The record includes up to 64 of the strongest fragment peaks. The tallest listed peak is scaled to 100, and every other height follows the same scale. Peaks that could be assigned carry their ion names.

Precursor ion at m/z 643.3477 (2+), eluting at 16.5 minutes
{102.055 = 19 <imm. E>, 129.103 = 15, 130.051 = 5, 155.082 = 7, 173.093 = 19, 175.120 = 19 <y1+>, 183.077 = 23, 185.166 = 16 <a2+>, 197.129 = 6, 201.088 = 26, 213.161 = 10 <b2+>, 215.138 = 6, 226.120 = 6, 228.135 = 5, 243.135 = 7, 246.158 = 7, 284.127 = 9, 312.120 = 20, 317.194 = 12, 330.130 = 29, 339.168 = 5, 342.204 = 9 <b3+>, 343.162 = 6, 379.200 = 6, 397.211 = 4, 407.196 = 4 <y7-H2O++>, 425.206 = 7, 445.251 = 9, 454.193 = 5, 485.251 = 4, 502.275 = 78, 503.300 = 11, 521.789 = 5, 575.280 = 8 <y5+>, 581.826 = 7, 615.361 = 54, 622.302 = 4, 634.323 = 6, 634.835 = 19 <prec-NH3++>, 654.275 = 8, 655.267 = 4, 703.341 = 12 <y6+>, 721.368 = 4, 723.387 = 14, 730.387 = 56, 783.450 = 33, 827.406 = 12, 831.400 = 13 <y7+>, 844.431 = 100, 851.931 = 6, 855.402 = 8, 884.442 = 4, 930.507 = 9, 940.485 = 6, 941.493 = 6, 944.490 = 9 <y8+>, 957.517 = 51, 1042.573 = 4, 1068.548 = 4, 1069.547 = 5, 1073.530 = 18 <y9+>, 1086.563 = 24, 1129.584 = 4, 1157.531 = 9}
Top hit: LVELQQAEAER (firm)
Modifications: none; Theoretical neutral mass: 1284.6674 Da; Precursor mass error: +10.5 ppm; Bond coverage: 6 of 10; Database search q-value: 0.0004; Source protein: Cytidylate kinase (cmk, A0A8S0WPN0); Residues: 117-127; Protein's organism: Acididesulfobacillus acetoxydans
Another precursor seems to contribute: EAELNDLGQAAR/2 at m/z 643.82, with 201.088 (b2+) | 246.158 (y2+) | 317.194 (y3+) | 330.130 (b3+) | 445.251 (y4+) | 502.275 (y5+) | 615.361 (y6+) | 730.387 (y7+) | 844.431 (y8+) | 957.517 (y9+) | 1086.563 (y10+)

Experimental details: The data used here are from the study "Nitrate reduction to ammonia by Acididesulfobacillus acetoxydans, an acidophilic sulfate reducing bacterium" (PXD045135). The sample was obtained from Acididesulfobacillus acetoxydans. Sample details: strain: DSM 29876; material: cells; medium: anoxic basal medium with glycerol and yeast extract; time: mid-exponential phase; treatment: nitrate as electron acceptor (20 mM nitrate). Enzymatic digestion was performed using trypsin. The peptide ions were fragmented by HCD; the mass spectrometer was Orbitrap Exploris 480.